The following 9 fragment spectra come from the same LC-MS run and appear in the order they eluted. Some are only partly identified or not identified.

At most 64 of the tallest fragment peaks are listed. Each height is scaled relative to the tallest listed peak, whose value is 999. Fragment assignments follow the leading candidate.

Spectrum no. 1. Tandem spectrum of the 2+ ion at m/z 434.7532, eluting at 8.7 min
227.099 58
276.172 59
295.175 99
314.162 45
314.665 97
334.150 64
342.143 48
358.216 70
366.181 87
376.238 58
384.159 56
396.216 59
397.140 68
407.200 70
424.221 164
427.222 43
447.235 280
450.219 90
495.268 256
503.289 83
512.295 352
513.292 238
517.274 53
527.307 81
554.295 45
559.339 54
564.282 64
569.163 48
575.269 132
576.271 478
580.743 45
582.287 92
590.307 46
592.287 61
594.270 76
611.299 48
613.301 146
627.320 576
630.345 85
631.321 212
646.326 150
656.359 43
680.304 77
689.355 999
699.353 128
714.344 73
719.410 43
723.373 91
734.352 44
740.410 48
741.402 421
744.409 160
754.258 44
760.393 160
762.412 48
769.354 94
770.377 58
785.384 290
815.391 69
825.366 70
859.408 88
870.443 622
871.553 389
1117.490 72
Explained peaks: none
Call: no peptide assigned
Precursor neutral mass: 867.492 Da

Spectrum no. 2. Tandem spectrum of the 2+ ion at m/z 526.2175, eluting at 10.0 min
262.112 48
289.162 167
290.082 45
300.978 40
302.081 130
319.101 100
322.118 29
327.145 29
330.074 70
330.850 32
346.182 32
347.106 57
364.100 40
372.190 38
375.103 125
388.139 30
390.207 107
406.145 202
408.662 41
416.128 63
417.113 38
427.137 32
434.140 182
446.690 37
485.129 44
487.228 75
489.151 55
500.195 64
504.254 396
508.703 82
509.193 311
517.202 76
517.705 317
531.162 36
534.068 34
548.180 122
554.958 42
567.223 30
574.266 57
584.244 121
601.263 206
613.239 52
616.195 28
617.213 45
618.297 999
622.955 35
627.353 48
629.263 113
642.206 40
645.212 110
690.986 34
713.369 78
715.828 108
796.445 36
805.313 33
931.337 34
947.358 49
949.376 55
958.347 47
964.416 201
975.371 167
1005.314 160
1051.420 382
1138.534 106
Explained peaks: none
Call: unassigned
Precursor neutral mass: 1050.420 Da

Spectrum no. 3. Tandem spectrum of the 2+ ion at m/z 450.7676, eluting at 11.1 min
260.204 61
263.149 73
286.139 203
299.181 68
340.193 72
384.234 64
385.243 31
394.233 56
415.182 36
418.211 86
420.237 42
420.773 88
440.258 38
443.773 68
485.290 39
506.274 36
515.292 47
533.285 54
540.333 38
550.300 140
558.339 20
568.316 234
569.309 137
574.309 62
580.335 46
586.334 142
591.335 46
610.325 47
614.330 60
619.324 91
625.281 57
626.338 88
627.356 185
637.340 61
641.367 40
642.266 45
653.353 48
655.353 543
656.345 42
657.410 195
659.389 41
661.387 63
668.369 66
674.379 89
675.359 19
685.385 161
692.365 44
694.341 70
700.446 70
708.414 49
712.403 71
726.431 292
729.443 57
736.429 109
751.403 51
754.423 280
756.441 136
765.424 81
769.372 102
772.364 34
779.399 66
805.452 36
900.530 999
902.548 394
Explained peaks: 420.237 = y4+, 384.234 = b3+ +NRL, 568.316 = b5+ +PS, 655.353 = b6+ +S, 754.423 = b7+ +V, 550.300 = b5-H2O+, 637.340 = b6-H2O+, 627.356 = a6+
Call: NRLPSSVK
Est. probability: 65%
Next best: nothing close
Precursor neutral mass: 899.521 Da

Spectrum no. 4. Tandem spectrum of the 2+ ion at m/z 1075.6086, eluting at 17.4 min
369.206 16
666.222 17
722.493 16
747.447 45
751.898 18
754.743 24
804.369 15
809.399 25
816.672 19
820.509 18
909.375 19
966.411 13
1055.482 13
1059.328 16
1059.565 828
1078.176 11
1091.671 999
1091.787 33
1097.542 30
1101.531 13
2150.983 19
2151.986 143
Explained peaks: none
Call: not identified
Precursor neutral mass: 2149.203 Da

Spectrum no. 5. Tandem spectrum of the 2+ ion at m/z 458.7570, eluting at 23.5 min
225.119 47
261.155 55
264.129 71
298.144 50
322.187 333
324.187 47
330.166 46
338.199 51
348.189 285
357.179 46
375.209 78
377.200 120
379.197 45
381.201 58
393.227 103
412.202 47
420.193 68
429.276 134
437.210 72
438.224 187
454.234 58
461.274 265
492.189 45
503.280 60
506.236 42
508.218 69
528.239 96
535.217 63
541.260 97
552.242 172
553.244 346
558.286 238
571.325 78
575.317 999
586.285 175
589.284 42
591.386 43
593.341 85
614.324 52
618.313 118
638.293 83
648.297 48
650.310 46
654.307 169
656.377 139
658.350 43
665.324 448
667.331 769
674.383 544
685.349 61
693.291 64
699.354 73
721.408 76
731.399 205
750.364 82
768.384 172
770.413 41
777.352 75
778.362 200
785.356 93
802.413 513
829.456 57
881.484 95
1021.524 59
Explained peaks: 261.155 = y2+ +NK, 348.189 = y3+ +S, 461.274 = y4+ +L, 575.317 = y5+ +N, 674.383 = y6+ +V, 770.413 = b7+, 558.286 = y5-NH3+, 656.377 = y6-H2O+, 324.187 = b3-H2O+
Call: ELVNLSNK
Est. probability: 98%
Next best: nothing close
Mods: none; Chemical formula: C39H69N11O14; Calculated monoisotopic mass: 915.5025 Da; Mass error: -3.4 ppm; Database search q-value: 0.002; Protein match: Transporter, SSS family (SAMN05444388_11019, A0A1M5SIZ8); Protein positions: 359-366; Precursor neutral mass: 915.499 Da

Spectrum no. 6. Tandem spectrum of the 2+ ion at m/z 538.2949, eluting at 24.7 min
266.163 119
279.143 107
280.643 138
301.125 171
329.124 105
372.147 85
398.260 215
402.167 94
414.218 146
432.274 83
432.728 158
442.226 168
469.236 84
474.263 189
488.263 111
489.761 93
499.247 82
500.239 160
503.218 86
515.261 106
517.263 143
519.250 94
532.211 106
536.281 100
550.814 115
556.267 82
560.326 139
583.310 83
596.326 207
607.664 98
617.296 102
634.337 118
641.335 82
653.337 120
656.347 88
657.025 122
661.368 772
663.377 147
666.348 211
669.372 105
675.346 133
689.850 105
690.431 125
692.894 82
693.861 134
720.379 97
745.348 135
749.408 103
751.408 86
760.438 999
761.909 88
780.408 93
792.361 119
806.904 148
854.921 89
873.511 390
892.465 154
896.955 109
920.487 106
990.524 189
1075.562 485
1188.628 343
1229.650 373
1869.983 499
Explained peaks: 560.326 = y4+, 661.368 = y5+ +T, 760.438 = y6+ +V, 873.511 = y7+ +L, 515.261 = int TYHL
Call: SDLVTYHLK
Est. probability: 80%
Next best: nothing close
Precursor neutral mass: 1074.575 Da

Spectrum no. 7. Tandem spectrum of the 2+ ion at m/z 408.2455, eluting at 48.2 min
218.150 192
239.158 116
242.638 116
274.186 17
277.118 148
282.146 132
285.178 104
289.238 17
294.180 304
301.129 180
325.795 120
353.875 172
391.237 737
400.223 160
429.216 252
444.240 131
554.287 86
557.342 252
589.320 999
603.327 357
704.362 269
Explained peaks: none
Call: unknown
Precursor neutral mass: 814.476 Da

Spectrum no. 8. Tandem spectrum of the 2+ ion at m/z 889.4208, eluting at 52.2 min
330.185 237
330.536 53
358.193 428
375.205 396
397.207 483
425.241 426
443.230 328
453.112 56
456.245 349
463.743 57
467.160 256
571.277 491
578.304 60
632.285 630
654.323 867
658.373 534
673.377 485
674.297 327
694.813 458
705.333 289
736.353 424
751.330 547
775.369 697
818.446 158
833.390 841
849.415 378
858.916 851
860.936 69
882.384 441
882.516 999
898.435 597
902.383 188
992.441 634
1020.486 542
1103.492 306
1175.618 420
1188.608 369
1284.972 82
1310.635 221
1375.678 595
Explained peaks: none
Call: no peptide assigned
Precursor neutral mass: 1776.827 Da

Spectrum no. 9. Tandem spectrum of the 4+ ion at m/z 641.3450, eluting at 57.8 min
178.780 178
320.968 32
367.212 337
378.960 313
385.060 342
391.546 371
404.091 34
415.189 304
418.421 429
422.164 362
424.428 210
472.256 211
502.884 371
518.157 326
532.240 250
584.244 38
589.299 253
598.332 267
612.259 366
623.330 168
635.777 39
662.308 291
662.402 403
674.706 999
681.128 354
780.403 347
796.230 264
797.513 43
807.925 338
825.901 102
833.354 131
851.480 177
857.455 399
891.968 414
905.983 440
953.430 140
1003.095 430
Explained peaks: 905.983 = y16++, 851.480 = b8+
Call: AVELEPLVVEELGDYGKELFGKK
Est. probability: 35%
Next best: nothing close
Precursor neutral mass: 2561.351 Da

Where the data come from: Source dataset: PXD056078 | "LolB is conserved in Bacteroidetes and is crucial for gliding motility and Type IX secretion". The sample was taken from Flavobacterium johnsoniae. The enzyme used for digestion was trypsin. Measured on timsTOF Pro.